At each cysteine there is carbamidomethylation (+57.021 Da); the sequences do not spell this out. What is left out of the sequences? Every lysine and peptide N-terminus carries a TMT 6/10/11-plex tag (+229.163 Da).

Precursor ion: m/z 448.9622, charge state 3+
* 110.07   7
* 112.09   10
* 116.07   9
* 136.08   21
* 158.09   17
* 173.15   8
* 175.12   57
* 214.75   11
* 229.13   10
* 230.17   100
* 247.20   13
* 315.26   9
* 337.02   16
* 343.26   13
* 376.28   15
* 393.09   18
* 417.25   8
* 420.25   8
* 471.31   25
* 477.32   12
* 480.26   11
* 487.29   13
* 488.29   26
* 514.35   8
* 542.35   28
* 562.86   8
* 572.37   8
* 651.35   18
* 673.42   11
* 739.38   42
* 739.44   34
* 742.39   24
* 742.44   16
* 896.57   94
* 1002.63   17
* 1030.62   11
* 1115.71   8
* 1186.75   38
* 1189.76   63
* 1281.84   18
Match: IQAITGKR
Match probability: 95%
PTMs: only the fixed ones; Chemical formula: C54[13C]8H111N15[15N]2O15; Monoisotopic mass: 1343.8655 Da; Mass error: -0.5 ppm; Bonds covered: 4 of 7; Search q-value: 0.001; Residues whose order the peaks leave open: I4-K7
Peak annotations:
* 110.07   7 n/a
* 112.09   10 imm. R-NH3
* 116.07   9 n/a
* 136.08   21 n/a
* 158.09   17 y1-NH3
* 173.15   8 n/a
* 175.12   57 y1
* 214.75   11 n/a
* 229.13   10 n/a
* 230.17   100 whole tag
* 247.20   13 n/a
* 315.26   9 a1
* 337.02   16 n/a
* 343.26   13 b1
* 376.28   15 n/a
* 393.09   18 n/a
* 417.25   8 n/a
* 420.25   8 n/a
* 471.31   25 b2
* 477.32   12 n/a
* 480.26   11 n/a
* 487.29   13 n/a
* 488.29   26 n/a
* 514.35   8 a3
* 542.35   28 b3
* 562.86   8 n/a
* 572.37   8 y3-NH3
* 651.35   18 n/a
* 673.42   11 y4-NH3
* 739.38   42 n/a
* 739.44   34 n/a
* 742.39   24 n/a
* 742.44   16 n/a
* 896.57   94 n/a
* 1002.63   17 y7
* 1030.62   11 n/a
* 1115.71   8 n/a
* 1186.75   38 n/a
* 1189.76   63 n/a
* 1281.84   18 n/a

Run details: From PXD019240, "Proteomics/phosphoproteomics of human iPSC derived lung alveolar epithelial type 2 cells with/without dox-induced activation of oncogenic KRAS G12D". This sample is of Homo sapiens origin. Sample conditions: strain: iPSC line with NKX2-1 GFP and SFTPC tdTomato reporters; material: iPSC-derived alveolar epithelial type 2 cells; genotype: doxycycline-inducible KRAS G12D in AAVS1; extract: whole proteome; tmt mix: doxycycline vs vehicle. The peptides result from digestion with trypsin. Spectra were acquired on Q Exactive HF-X. Note that fragments of known charge are reported as if singly charged.